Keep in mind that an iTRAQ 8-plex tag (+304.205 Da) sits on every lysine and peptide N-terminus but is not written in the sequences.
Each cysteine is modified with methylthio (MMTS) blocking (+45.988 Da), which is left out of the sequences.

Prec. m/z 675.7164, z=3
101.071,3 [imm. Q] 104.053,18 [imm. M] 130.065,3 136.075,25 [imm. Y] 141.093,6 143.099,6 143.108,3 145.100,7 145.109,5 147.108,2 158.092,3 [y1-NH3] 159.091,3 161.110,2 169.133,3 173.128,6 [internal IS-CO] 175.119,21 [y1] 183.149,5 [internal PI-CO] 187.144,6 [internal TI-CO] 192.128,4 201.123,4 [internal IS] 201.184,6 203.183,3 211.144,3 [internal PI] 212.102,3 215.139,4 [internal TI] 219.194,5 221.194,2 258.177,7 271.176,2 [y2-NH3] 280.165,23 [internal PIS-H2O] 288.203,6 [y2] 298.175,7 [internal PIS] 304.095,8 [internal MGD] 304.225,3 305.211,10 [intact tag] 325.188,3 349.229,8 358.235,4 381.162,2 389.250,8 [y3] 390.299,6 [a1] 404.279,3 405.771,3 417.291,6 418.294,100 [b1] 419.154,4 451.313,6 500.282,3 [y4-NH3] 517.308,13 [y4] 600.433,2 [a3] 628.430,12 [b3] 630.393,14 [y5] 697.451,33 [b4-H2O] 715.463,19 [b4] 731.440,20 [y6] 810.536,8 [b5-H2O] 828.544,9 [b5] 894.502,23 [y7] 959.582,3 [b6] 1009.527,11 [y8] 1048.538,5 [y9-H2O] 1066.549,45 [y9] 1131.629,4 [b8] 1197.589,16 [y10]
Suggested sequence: LPISIMGDYTIQTIR (prob. 50%); else LPLSIMGDYTIQTIR (prob. 50%)
Precursor neutral mass: 2024.127 Da

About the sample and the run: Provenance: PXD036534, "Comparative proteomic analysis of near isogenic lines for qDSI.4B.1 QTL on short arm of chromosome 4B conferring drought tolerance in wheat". The analysed material came from Triticum aestivum. Experimental condition: strain: near-isogenic line pair qDSI.4B.1-8; material: flag leaf; time: 7 days after anthesis; fraction: 8. Proteolysis was carried out with trypsin. For these measurements the instrument was Q Exactive HF.